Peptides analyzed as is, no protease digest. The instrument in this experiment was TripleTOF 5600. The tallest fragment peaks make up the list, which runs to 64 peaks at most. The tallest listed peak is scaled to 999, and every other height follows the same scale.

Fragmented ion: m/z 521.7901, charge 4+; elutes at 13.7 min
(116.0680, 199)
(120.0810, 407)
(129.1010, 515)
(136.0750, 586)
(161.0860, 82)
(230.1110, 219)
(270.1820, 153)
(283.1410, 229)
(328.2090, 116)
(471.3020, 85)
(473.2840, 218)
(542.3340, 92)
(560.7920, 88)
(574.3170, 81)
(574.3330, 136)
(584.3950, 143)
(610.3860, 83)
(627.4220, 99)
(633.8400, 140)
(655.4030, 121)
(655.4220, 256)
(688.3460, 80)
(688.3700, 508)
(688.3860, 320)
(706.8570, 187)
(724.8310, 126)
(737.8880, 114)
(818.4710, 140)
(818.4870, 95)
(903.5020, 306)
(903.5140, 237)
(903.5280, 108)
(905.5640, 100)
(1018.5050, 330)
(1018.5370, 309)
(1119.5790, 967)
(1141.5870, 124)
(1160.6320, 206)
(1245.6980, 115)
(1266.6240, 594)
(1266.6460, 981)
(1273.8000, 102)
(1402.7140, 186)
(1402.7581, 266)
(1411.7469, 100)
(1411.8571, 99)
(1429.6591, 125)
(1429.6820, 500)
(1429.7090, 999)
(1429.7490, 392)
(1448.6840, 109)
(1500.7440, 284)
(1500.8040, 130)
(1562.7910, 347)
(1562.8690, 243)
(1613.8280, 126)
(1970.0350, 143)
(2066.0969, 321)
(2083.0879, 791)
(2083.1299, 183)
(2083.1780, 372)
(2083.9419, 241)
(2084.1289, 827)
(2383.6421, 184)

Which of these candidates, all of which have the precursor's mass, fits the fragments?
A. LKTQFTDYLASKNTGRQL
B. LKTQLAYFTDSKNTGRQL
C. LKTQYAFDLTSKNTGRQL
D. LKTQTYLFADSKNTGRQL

B, which is LKTQLAYFTDSKNTGRQL.

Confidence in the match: very high
Peak assignments: imm F (120.0810), imm Y (136.0750), internal TQ (230.1110), b6++ (328.2090), b4 (471.3020), y4 (473.2840), y5 (574.3330), a6 (627.4220), y11++ (633.8400), b6 (655.4220), y6 (688.3700), y12-NH3++ (706.8570), b7 (818.4710), y8 (903.5020), y9 (1018.5370), y10 (1119.5790), y11 (1266.6460), y12 (1429.7090), y13 (1500.7440), y14 (1613.8280), p (2084.1289)